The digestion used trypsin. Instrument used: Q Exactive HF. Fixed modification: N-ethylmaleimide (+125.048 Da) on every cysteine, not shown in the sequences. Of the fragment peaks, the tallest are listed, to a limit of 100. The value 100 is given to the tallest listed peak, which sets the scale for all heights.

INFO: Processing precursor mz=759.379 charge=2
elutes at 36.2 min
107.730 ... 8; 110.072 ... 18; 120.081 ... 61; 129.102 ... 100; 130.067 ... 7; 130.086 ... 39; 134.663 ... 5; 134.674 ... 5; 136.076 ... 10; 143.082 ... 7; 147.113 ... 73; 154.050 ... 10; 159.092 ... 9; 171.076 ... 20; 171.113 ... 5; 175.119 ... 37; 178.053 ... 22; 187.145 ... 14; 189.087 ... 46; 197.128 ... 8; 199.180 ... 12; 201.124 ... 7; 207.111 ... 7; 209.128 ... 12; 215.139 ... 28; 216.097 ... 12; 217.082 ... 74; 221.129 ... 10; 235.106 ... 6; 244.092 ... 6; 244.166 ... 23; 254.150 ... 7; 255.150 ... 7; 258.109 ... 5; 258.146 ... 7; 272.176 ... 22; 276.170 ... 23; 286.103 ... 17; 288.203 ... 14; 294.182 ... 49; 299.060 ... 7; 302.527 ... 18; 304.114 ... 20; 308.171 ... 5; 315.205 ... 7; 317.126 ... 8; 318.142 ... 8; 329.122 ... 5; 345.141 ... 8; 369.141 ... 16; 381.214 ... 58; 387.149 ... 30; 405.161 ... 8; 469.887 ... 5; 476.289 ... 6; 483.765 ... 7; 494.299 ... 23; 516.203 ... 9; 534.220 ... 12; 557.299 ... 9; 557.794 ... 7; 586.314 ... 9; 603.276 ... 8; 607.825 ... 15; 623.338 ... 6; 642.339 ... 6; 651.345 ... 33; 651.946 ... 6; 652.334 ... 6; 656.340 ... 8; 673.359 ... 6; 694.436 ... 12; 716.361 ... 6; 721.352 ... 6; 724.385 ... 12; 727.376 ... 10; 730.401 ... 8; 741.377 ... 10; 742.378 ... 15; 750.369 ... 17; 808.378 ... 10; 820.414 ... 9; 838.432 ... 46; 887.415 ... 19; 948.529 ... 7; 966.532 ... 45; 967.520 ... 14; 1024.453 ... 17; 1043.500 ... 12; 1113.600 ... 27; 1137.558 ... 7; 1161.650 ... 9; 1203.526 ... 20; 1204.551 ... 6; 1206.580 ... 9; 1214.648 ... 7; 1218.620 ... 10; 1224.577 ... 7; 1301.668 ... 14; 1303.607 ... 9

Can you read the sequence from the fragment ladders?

The 2+ precursor at m/z 759.379 corresponds to a neutral mass of 1516.743 Da.

y ladder as read from the C-terminus, with water plus a proton (19.018) as the base:
y1 147.113: +128.095 = K
y2 294.182: +147.069 = F
y3 381.214: +87.032 = S
y4 494.299: +113.085 = L/I
y5 623.338: +129.039 = E
y6 724.385: +101.047 = T
y7 838.432: +114.047 = N
y8 966.532: +128.100 = K
y9 1113.600: +147.068 = F
y10 1214.648: +101.048 = T
y11 1301.668: +87.020 = S
From: last y ion; to: whole peptide (MH+); difference: 216.08 = maybe D + T, or E + S; order not shown

Stepping through the b ions from the N-terminus, beginning from a proton (1.007):
b2 217.082: +216.075 = maybe D + T, or E + S; order not shown
b3 304.114: +87.032 = S
b4 405.161: +101.047 = T
b? 1024.453: +619.292 = an unresolved gap
b? 1224.577: +200.124 = maybe L/I + S, or T + V; order not shown
The last b ion falls 275.16 short of MH+ minus water, which corresponds to maybe F + K; order not shown

Result: [gap 216.075]STFKNTELSFK, incomplete where a mass is shown. Any L could be I.

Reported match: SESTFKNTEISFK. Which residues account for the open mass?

216.075: SE, 216.075 by calculation
Calculated mass 1516.741 Da; observed 1516.743 Da.

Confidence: high, 99%
Identified fragments: {"immonium F": 120.081, "y1-H2O": 129.102, "y1-NH3": 130.086, "y1": 147.113, "a2": 189.087, "int(IS)": 201.124, "int(SF-CO)": 207.111, "int(NT)": 216.097, "b2": 217.082, "int(SF)": 235.106, "y2-H2O": 276.170, "b3-H2O": 286.103, "y2": 294.182, "b3": 304.114, "int(NTE)": 345.141, "y3": 381.214, "b4-H2O": 387.149, "b4": 405.161, "y4-H2O": 476.289, "y8^2": 483.765, "y4": 494.299, "b5-H2O": 534.220, "y9^2": 557.299, "y10^2": 607.825, "y5": 623.338, "y11-H2O^2": 642.339, "y11^2": 651.345, "y6": 724.385, "precursor-H2O^2": 750.369, "y7-H2O": 820.414, "y7": 838.432, "y8-H2O": 948.529, "y8": 966.532, "b9": 1024.453, "y9": 1113.600, "b10": 1137.558, "b11-H2O": 1206.580, "y10": 1214.648, "b11": 1224.577, "y11": 1301.668}
Likely co-fragmented peptide: WLSSEIEETKPAK (2+), giving y3 315.205, b5 603.276, b6 716.361, y11 1218.620